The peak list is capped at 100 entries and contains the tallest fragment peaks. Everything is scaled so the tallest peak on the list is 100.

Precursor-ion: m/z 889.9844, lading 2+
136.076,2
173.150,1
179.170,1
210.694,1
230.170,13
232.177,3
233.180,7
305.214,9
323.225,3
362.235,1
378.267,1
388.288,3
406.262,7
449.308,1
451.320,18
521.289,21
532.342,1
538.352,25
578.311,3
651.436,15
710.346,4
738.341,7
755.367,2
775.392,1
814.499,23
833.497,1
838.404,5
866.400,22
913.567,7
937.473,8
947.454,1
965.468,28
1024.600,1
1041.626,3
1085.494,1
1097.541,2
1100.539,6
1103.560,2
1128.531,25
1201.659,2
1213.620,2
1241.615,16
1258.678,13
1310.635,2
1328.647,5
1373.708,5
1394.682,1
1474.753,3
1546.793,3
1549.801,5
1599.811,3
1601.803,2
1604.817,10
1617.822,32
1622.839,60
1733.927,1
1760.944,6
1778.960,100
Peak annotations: 451.32 [y1 +K[TMTpro]] | 538.35 [y2 +S] | 651.44 [y3 +L] | 814.50 [y4 +Y] | 913.57 [y5 +V] | 1041.63 [y6 +Q] | 1201.66 [y7 +C[Carbamidomethyl]] | 1258.68 [y8 +G] | 1373.71 [y9 +D] | 406.26 [b1 +[TMTpro]-T] | 521.29 [b2 +D] | 578.31 [b3 +G] | 738.34 [b4 +C[Carbamidomethyl]] | 866.40 [b5 +Q] | 965.47 [b6 +V] | 1128.53 [b7 +Y] | 1241.62 [b8 +L] | 1328.65 [b9 +S] | 1024.60 [y6-NH3] | 947.45 [b6-H2O] | 1310.64 [b9-H2O] | 378.27 [a1] | 710.35 [a4] | 838.40 [a5] | 937.47 [a6] | 1100.54 [a7] | 1213.62 [a8] | 1778.96 [precursor] | 136.08 [Imm-Y] | 305.21 [cleaved tag]
Call: [TMTpro]-TDGC[Carbamidomethyl]QVYLSK[TMTpro] (confidence 99%)
PTMs: a TMTpro tag on the N-terminus, carbamidomethylation on C4 and a TMTpro tag on K10; Formula: C65[13C]14H129N15[15N]4O24S; Precursor mass error: +0.7 ppm; Backbone bonds with an ion: 9 of 9; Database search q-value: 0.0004; Source protein: Adenylyl cyclase-associated protein (CAP1, A0A9F2QYB0); Position in protein: 415-424; Neutral mass: 1777.954 Da

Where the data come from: Biological source: Python bivittatus. Sample details: material: heart ventricle tissue; mixed: pooled feeding timepoints (TMT multiplex). The digesting enzyme was trypsin. Measured on Q Exactive HF-X. Fragment peaks have been charge-reduced to 1+ wherever their charge could be determined.